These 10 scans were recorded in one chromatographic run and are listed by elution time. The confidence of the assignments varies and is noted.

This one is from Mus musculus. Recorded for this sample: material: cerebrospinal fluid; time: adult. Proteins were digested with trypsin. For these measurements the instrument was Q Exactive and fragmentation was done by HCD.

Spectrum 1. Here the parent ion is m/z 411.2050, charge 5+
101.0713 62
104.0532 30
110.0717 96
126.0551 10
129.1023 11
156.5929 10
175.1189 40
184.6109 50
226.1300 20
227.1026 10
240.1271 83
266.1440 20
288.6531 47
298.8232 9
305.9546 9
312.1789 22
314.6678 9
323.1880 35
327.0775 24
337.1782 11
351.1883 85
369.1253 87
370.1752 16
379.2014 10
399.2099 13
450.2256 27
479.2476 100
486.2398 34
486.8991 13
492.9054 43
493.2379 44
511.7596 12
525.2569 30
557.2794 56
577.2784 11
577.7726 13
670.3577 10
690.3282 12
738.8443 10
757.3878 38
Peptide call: RGHQPPPEMAGHSLASSHR [confident, 99%]
Mass error: +0.9 ppm | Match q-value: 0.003 | Measured neutral mass: 2050.989 Da
Explained peaks: 101.07 (Imm-Q), 104.05 (Imm-M), 110.07 (Imm-H), 156.59 (y2++), 175.12 (y1), 227.10 (PE internal), 240.13 (b4++), 288.65 (b5++), 298.82 (y8+++), 312.18 (y2), 337.18 (b6++), 351.19 (b3), 379.20 (y7++), 399.21 (y3), 450.23 (b8++), 479.25 (b4), 486.24 (y4), 492.91 (y14+++), 493.24 (y14+++ isotope), 511.76 (y10++), 525.26 (y15+++), 557.28 (y5), 577.28 (y11++), 670.36 (y6), 690.33 (y13++), 757.39 (y7)

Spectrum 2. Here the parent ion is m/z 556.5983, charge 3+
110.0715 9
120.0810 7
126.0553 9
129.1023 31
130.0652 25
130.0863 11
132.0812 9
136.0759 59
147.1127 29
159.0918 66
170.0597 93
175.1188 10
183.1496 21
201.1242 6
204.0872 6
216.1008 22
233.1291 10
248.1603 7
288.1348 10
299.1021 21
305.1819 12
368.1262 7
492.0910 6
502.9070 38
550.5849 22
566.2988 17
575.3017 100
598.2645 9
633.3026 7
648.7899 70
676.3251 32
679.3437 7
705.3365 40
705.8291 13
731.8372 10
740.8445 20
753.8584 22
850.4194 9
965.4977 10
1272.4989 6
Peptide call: WESDPSGTKTC[Carbamidomethyl]IGTK via the M+1 peak [confident, 99%]
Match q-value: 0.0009 | Measured neutral mass: 1666.773 Da (M+1 peak)
Explained peaks: 129.10 (y1-H2O), 130.09 (y1-NH3), 147.11 (y1), 159.09 (Imm-W), 201.12 (y4-NH3++), 248.16 (y2), 288.13 (a2), 305.18 (y3), 550.58 (precursor-NH3+++), 566.30 (y11-H2O++), 575.30 (y11++), 676.33 (y13++), 679.34 (y6), 731.84 (y14-H2O++), 740.84 (y14++), 965.50 (y9)

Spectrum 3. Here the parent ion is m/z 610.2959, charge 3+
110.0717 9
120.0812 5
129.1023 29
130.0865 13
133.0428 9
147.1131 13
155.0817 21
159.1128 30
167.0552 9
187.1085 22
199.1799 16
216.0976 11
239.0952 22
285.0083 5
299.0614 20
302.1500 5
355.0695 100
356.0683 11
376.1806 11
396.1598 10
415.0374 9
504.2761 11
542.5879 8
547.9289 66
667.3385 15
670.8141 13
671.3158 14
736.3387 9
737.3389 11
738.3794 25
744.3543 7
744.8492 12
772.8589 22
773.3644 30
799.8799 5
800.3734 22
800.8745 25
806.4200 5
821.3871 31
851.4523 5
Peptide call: VSPGFSQNC[Carbamidomethyl]LAYKNDK via the M+1 peak [confident, 99%]
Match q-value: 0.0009 | Measured neutral mass: 1827.866 Da (M+1 peak)
Explained peaks: 120.08 (Imm-F), 129.10 (y1-H2O), 130.09 (y1-NH3), 133.04 (Imm-C(cam)), 147.11 (y1), 159.11 (a2), 187.11 (b2), 302.15 (PGF internal), 376.18 (y3), 504.28 (y4), 547.93 (y14+++), 667.34 (y5), 670.81 (y11++), 671.32 (y11++ isotope), 738.38 (y6), 744.35 (y12++), 744.85 (y12++ isotope), 772.86 (y13++), 773.36 (y13++ isotope), 821.39 (y14++), 851.45 (y7)

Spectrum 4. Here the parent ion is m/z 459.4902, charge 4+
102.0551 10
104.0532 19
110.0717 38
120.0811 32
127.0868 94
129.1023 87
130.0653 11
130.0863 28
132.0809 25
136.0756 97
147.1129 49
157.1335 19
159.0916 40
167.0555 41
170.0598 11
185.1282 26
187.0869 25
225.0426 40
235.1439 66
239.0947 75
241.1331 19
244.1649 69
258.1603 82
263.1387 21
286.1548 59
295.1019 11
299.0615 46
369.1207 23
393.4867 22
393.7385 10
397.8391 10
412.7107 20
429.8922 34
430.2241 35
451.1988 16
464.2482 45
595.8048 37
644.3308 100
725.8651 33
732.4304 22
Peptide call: VWVYPPEKKEN[Deamidated]GYPK [probable, 90%]
Mass error: +0.8 ppm | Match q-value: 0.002 | Measured neutral mass: 1833.932 Da
Explained peaks: 102.06 (Imm-E), 129.10 (y1-H2O), 130.09 (y1-NH3), 136.08 (Imm-Y), 147.11 (y1), 159.09 (Imm-W), 235.14 (VY-CO internal), 244.16 (y2), 258.16 (a2), 263.14 (VY internal), 286.15 (b2), 429.89 (y11+++), 430.22 (y11+++ isotope), 464.25 (y4), 595.80 (y10++), 644.33 (y11++), 725.87 (y12++)

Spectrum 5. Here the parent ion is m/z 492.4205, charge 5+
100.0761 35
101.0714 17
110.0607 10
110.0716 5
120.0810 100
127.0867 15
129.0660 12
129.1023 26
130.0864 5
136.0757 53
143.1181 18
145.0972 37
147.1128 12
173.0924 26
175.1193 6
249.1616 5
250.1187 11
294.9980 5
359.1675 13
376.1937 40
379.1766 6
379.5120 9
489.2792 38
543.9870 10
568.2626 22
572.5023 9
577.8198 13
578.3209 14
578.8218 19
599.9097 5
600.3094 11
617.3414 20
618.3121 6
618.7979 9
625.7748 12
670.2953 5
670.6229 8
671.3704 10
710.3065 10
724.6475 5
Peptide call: ATNYNRGDQSTDYGIFQINSR + a calcium ion in place of two protons (+37.947 Da) (site open) [possible, 40%]
Measured neutral mass: 2457.066 Da
Explained peaks: 101.07 (Imm-Q), 120.08 (Imm-F), 136.08 (Imm-Y), 145.10 (a2), 173.09 (b2), 175.12 (y1), 359.17 (y3-NH3), 376.19 (y3), 489.28 (y4), 600.31 (y5-NH3), 617.34 (y5), 625.77 (y10++), 670.30 (y17+++), 724.65 (y18+++)

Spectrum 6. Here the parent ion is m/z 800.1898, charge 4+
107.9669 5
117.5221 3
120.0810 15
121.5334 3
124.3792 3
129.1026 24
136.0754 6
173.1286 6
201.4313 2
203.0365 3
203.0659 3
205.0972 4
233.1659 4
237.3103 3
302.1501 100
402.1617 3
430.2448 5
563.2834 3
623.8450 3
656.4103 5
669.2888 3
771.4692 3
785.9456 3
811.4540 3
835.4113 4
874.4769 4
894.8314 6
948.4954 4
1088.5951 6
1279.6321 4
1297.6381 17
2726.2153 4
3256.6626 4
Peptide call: SDAQIHIPRLSISGNYNLKTLMSPLGITR via the M+2 peak [possible, 55%]
Measured neutral mass: 3196.730 Da (M+2 peak)
Explained peaks: 136.08 (Imm-Y), 203.07 (b2), 402.16 (b4), 656.41 (y6), 874.48 (y8), 1088.60 (y10)

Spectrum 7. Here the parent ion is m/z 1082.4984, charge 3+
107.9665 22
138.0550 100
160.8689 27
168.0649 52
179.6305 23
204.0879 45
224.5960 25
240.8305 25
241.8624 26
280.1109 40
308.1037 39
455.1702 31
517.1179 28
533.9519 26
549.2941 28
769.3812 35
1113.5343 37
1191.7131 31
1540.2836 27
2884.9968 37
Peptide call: C[Carbamidomethyl]FFQGDHGFDNKVNSM[Oxidation]QTVFVGYGPTFK via the M+2 peak [possible, 55%]
Measured neutral mass: 3244.473 Da (M+2 peak)
Explained peaks: 280.11 (a2), 308.10 (b2), 455.17 (b3), 549.29 (y5), 769.38 (y7)

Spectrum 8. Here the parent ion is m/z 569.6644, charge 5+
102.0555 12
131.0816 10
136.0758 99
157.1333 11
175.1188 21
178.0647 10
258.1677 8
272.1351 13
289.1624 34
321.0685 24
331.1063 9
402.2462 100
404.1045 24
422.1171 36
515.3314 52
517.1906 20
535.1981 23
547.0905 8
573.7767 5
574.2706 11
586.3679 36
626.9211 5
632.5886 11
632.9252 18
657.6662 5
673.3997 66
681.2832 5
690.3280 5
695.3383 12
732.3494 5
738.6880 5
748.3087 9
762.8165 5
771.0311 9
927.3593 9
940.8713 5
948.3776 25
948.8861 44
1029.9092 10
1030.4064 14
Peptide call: C[Carbamidomethyl]C[Carbamidomethyl]TLPEDQRLPC[Carbamidomethyl]VEDYLSAILNR, carrying a sodium ion in place of a proton (+21.982 Da) at an undetermined site [probable, 90%]
Measured neutral mass: 2843.286 Da
Explained peaks: 102.06 (Imm-E), 136.08 (Imm-Y), 175.12 (y1), 258.17 (y4++), 272.14 (y2-NH3), 289.16 (y2), 321.07 (b2), 402.25 (y3), 404.10 (b3-H2O), 422.12 (b3), 515.33 (y4), 517.19 (b4-H2O), 535.20 (b4), 586.37 (y5), 673.40 (y6), 948.38 (b15++), 948.89 (b15++ isotope), 1029.91 (b16++), 1030.41 (b16++ isotope)

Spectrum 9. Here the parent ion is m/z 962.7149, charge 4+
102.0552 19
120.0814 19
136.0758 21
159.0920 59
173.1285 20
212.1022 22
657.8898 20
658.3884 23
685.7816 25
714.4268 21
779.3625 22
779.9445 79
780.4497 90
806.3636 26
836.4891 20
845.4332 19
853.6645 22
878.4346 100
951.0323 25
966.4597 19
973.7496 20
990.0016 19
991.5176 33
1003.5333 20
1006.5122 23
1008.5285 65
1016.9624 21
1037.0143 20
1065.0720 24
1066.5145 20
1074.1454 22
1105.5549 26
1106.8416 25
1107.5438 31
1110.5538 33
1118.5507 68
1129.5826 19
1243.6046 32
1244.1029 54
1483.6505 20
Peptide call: TNPHREDDFEELQYFPNFYALLTSIDSEKEAK via the M+1 peak [possible, 60%]
Measured neutral mass: 3846.830 Da (M+1 peak)
Explained peaks: 102.06 (Imm-E), 120.08 (Imm-F), 136.08 (Imm-Y), 685.78 (b11++), 806.36 (b13++), 1006.51 (y9), 1037.01 (y18++), 1107.54 (y10), 1118.55 (y19++), 1483.65 (b12)

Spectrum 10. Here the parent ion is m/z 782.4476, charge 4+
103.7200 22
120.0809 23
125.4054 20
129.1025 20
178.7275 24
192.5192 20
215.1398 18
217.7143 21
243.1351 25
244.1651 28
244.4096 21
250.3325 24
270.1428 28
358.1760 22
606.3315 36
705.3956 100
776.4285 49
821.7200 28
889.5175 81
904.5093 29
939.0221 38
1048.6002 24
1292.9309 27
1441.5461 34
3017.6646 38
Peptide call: ELVLKNPDKNIVFSPLSISAALAVMSLGAK via the M+1 peak [possible, 55%]
Measured neutral mass: 3125.761 Da (M+1 peak)
Explained peaks: 120.08 (Imm-F), 129.10 (y1-H2O), 215.14 (a2), 243.14 (b2), 606.33 (y6), 705.40 (y7), 776.43 (y8), 889.52 (y9), 904.51 (b16++), 939.02 (b17-H2O++)